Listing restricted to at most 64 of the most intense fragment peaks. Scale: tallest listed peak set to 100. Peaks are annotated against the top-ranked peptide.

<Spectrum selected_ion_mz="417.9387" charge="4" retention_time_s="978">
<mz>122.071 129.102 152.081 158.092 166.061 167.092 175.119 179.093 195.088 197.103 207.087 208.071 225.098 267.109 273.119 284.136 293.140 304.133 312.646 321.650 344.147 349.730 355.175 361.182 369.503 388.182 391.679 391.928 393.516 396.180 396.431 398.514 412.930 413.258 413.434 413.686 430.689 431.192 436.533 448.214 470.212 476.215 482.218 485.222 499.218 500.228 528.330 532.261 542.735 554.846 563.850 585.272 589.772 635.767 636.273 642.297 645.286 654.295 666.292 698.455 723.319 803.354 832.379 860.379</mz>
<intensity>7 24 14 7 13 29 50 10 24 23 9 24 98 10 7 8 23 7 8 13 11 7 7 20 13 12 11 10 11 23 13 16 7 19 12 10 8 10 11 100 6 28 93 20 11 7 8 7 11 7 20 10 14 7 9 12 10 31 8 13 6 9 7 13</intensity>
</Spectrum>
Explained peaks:
- 175.119: y1 +R
- 361.182: y3 +AD
- 448.214: y4 +S
- 585.272: y5 +H
- 293.140: y5^2
- 642.297: y6 +G
- 321.650: y6^2
- 532.261: y10^2
- 355.175: y10^3
- 589.772: y11^2 +D
- 393.516: y11^3
- 654.295: y12^2 +E
- 436.533: y12^3
- 482.218: y13^3 +H
- 396.180: y14^4 +H
- 225.098: b2 +SH
- 542.735: b10^2
- 158.092: y1-17
- 273.119: y2-17
- 431.192: y4-17
- 284.136: y5-18^2
- 312.646: y6-18^2
- 645.286: y12-18^2
- 207.087: b2-18
- 344.147: b3-18
- 197.103: a2
- 413.434: p-18^4
- 413.686: p-17^4
- 167.092: int GH-28
- 195.088: int GH
- 267.109: int HE
- 396.431: y14^4+i
Match: SHHEDRAGHGHSADR
Confidence: very high
PTMs: none | Monoisotopic mass: 1667.7261 Da | Share of listed intensity explained: 65% | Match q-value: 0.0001 | Observed mass: 1667.726 Da

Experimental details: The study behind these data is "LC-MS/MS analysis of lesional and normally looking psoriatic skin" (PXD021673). The sample derives from Homo sapiens. Sample details: material: healthy skin; clinical group: healthy volunteer. The proteins were cleaved with trypsin. Instrument used: Q Exactive. Fragmentation used: HCD.